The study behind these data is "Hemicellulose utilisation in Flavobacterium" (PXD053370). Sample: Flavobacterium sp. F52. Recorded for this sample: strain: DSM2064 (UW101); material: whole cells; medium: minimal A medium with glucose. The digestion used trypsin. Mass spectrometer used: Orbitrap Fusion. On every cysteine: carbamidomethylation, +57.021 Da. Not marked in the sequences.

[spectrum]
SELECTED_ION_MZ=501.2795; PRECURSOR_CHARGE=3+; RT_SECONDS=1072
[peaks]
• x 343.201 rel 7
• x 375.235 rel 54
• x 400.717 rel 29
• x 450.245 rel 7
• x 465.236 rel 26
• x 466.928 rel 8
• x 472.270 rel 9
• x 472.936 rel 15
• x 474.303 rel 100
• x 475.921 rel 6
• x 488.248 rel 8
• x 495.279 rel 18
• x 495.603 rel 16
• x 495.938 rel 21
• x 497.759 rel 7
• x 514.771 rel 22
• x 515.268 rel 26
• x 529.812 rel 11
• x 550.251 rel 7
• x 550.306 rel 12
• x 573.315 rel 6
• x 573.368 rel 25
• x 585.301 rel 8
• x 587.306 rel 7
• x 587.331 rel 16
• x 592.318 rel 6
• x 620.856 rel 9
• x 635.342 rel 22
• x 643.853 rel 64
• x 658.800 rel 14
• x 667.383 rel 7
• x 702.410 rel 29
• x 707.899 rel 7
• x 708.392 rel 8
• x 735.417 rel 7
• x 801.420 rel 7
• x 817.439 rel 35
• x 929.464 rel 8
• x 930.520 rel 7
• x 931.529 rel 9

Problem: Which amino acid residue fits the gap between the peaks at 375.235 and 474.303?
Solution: The interval measures 99.068 and matches valine (V), residue mass 99.068.

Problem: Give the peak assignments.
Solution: y3 (375.235), y4 (474.303), y5 (573.368), y6 (702.410), y7 (817.439), y8 (930.520), y9++ (529.812), y11++ (643.853), y12++ (707.899), y12+++ (472.270), b6++ (343.201), b7++ (400.717), b8 (929.464), b8++ (465.236), b9++ (514.771), y11-NH3++ (635.342), b6-H2O (667.383), p-H2O+++ (495.279), p-NH3+++ (495.603), p-NH3+++ 13C (495.938), b9++ 13C (515.268)

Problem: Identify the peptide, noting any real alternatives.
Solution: SKNNKLDEVVLSR - 99%